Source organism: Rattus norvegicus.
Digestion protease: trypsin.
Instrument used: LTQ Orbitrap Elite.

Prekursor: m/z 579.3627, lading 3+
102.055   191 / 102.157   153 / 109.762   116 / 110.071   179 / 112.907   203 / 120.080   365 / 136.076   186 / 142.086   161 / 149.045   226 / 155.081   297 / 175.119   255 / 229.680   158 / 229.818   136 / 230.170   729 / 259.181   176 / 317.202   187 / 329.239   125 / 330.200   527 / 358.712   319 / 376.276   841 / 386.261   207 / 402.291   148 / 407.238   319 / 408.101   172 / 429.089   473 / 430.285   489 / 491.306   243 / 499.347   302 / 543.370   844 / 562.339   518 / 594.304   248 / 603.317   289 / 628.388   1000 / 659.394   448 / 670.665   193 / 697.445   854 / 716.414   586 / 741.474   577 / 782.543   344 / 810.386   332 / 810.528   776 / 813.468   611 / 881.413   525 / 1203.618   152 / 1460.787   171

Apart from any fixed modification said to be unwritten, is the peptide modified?
Yes, a TMT 6/10/11-plex tag on the N-terminus and a TMT 6/10/11-plex tag on K13.

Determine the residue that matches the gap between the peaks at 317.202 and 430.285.
Peak-to-peak difference 113.083; matches leucine or isoleucine (L/I), residue mass 113.084.

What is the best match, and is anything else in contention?
(tmt)-SLLPGLLPGPADK(tmt), high, 99%

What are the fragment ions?
376.276 is y1; 491.306 is y2; 562.339 is y3; 659.394 is y4; 330.200 is y4^2; 716.414 is y5; 358.712 is y5^2; 813.468 is y6; 407.238 is y6^2; 317.202 is b1; 430.285 is b2; 543.370 is b3; 697.445 is b5; 810.528 is b6; 402.291 is a2; 155.081 is internal-PG; 230.170 is whole tag

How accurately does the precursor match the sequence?
Theoretical m/z = 579.3623, thus error = +0.8 ppm.

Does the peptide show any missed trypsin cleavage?
The peptide contains none.

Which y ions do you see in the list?
y1, y2, y3, y4, y5 and y6.

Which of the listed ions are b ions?
b1, b2, b3, b5 and b6.